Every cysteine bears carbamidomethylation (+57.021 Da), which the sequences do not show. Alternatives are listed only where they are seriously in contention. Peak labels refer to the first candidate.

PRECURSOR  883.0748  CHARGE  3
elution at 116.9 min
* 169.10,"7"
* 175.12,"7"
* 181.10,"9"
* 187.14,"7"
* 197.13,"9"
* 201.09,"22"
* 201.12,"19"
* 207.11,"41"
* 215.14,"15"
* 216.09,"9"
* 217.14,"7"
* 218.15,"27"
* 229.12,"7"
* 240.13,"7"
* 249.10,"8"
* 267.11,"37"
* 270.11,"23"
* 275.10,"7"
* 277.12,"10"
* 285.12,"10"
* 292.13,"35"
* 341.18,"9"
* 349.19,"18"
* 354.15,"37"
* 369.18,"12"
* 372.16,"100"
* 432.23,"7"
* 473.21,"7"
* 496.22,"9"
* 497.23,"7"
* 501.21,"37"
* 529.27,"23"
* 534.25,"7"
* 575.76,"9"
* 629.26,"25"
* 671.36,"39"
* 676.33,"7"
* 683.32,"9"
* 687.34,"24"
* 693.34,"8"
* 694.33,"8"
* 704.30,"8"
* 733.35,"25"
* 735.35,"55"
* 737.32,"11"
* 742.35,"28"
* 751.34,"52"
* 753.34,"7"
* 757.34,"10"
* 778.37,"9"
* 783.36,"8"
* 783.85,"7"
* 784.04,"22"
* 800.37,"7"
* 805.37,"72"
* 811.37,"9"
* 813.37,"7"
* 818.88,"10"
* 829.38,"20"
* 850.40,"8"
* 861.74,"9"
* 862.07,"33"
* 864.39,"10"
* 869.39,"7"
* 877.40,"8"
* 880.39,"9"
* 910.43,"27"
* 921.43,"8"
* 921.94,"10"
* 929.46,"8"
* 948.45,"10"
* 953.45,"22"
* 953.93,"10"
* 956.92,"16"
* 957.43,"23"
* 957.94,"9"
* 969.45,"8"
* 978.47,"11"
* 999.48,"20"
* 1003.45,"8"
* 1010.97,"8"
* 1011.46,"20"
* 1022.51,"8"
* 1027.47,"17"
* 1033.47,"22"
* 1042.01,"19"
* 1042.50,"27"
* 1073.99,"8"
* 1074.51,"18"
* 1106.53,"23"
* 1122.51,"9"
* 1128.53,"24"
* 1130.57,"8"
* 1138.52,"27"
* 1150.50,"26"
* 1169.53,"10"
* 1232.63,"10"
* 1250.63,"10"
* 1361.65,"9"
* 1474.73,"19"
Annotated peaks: 218.15 = y2, 349.19 = y3, 735.35 = y7, 864.39 = y8, 1011.46 = y9, 1169.53 = y11, 953.45 = y18^2, 1073.99 = y20^2, 1138.52 = y21^2, 372.16 = b3, 501.21 = b4, 629.26 = b5, 742.35 = b6, 829.38 = b7, 999.48 = b9, 1150.50 = b10, 575.76 = b10^2, 818.88 = b15^2, 956.92 = b17^2, 201.12 = y2-NH3, 497.23 = y9-H2O^2, 354.15 = b3-H2O, 811.37 = b7-H2O, 910.43 = b8-H2O, 207.11 = a2, 473.21 = a4, 1122.51 = a10, 877.40 = parent-NH3^3, 957.43 = b17^2 isotope
What it could be:
1) AYHEQLSVAEITNASFEPASMMAK + a sodium ion in place of a proton (+21.982 Da) (site open) | 0.90
Precursor neutral mass: 2646.203 Da

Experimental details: The protease used was trypsin. Instrument used: Q Exactive.